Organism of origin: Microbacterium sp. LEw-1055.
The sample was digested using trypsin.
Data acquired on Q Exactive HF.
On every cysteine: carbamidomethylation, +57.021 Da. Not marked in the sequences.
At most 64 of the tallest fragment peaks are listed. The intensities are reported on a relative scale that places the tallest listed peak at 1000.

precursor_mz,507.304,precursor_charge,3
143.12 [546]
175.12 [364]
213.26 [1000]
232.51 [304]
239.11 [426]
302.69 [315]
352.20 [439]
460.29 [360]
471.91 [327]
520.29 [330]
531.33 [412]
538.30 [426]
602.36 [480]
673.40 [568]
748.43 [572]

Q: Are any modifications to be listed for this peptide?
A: Negative.

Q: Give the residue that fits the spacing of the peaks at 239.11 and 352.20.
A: Delta = 113.09; match: leucine or isoleucine (L/I) (residue mass 113.08).

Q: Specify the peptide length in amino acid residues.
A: It contains 15 residues.

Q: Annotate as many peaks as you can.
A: 175.12 (y1 +R); 460.29 (y4 +TAI); 531.33 (y5 +A); 602.36 (y6 +A); 673.40 (y7 +A); 239.11 (b2 +TH); 352.20 (b3 +L); 538.30 (b5 +VS); 748.43 (b7 +PL); 520.29 (b5-18)

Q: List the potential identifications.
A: THLVSPLVAAATAIR
Match confidence: 99%
Other candidates: none

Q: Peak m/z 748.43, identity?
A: m/z 748.43 is due to b7, that is, the first 7 residues (THLVSPL), charge 1+.

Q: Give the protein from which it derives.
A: 3-isopropylmalate dehydratase large subunit (leuC, A0ACD4B1P6, Microbacterium maritypicum), residues 454 to 468.

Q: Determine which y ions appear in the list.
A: y1, y4, y5, y6 and y7.